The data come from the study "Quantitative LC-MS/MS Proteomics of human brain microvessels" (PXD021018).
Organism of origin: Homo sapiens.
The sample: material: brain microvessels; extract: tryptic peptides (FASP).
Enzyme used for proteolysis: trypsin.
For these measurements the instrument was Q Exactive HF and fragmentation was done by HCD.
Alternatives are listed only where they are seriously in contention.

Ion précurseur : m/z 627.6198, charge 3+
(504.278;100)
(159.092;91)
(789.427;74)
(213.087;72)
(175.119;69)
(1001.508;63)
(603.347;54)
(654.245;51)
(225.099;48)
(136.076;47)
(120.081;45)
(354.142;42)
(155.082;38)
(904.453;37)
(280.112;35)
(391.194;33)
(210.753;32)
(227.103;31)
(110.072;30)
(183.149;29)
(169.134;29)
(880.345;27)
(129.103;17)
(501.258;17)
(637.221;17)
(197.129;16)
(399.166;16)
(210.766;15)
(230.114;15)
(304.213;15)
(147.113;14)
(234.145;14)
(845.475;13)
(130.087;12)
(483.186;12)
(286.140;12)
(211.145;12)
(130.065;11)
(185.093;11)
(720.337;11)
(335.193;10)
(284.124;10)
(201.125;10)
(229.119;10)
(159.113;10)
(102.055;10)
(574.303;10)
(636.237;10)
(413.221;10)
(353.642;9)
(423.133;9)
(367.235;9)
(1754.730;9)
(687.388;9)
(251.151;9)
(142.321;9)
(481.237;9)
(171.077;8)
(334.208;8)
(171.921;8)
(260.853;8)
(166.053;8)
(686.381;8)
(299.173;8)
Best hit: SHEENGPEPDWVLSER (0.99)
Calculated monoisotopic mass: 1879.8337 Da; Mass error: +2.1 ppm; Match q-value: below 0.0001; Protein match: Reticulocalbin-1 (RCN1, Q15293); Precursor neutral mass: 1879.838 Da; Specificity: one end was not made by the enzyme; Residues the ladder does not order: S1-H2, N5-G6, P7-E8, S14-E15
Peak labels: y4+ at 504.278; immonium W at 159.092; y6+ at 789.427; internal PD at 213.087; y1+ at 175.119; y8+ at 1001.508; y5+ at 603.347; b6+ at 654.245; b2+ at 225.099; b3+ at 354.142; internal GP at 155.082; y7+ at 904.453; y3+ at 391.194; internal PE at 227.103; immonium H at 110.072; b8+ at 880.345; y8++ at 501.258; b6-NH3+ at 637.221; internal PDW at 399.166; b4+ at 483.186; internal PD-CO at 185.093; internal GPE at 284.124; internal LS at 201.125; immonium E at 102.055; b6-H2O+ at 636.237